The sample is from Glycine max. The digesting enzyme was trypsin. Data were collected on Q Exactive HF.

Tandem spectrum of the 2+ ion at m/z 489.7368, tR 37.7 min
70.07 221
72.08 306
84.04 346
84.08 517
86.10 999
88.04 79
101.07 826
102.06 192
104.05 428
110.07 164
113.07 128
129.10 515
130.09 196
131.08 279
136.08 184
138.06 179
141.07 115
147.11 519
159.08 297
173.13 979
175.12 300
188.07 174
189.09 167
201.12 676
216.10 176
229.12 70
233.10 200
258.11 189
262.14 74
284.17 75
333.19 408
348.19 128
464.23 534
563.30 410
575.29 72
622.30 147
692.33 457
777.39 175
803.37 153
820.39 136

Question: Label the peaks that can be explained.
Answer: 101.07 immonium Q | 464.23 y4 | 692.33 y6 | 104.05 immonium M | 563.30 y5 | 333.19 y3 | 84.04 immonium E-H2O | 72.08 immonium V | 175.12 y1 | 159.08 b2 | 131.08 a2 | 102.06 immonium E | 803.37 y7-NH3 | 820.39 y7 | 141.07 b2-H2O

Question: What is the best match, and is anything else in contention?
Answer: ASQEVMGTR
Posterior probability: 0.99
Runners-up: none

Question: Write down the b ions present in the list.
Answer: b2.